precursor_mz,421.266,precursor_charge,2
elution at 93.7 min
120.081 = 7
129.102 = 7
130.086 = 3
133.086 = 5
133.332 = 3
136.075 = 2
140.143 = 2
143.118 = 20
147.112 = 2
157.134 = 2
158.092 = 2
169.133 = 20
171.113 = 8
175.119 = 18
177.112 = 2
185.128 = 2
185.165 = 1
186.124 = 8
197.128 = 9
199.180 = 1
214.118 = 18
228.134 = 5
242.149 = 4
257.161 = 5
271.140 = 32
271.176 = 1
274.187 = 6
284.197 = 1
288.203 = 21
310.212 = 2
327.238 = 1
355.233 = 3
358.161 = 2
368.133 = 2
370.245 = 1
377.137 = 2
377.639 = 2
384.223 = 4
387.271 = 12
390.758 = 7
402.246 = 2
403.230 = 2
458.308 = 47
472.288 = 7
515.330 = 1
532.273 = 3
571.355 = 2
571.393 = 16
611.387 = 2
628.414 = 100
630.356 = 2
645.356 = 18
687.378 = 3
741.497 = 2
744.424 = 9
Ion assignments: 143.12: internal-IG-CO | 157.13: internal-LA-CO | 158.09: y1-NH3 | 171.11: internal-IG | 175.12: y1 | 185.13: internal-LA | 186.12: a2 | 214.12: b2 | 242.15: internal-GLA | 257.16: y2-NH3 | 271.14: b3 | 274.19: y2 | 284.20: internal-IGL | 355.23: internal-IGLA | 370.25: y3-NH3 | 384.22: b4 | 387.27: y3 | 458.31: y4 | 571.39: y5 | 611.39: y6-NH3 | 628.41: y6 | 741.50: y7
Best hit: (+43.01)-GIGLAIVR (confidence 90%)
Mods: carbamylation on the N-terminus | Chemical formula: C37H68N12O10 | Bond coverage: 7 of 7 | Source protein: Carbonyl reductase [NADPH] 1 (CBR1, P16152) | Residues: 16-23 | Observed mass: 840.517 Da

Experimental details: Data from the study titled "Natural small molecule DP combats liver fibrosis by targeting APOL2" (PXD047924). Taxon: Homo sapiens. The sample: strain: LX-2; material: hepatic stellate cells (live-cell labeling); comparison: 20 µM DP-PT probe versus 20 µM DP-PT probe plus 100 µM DP. Digested with trypsin. The instrument was Q Exactive, and the fragmentation method was HCD.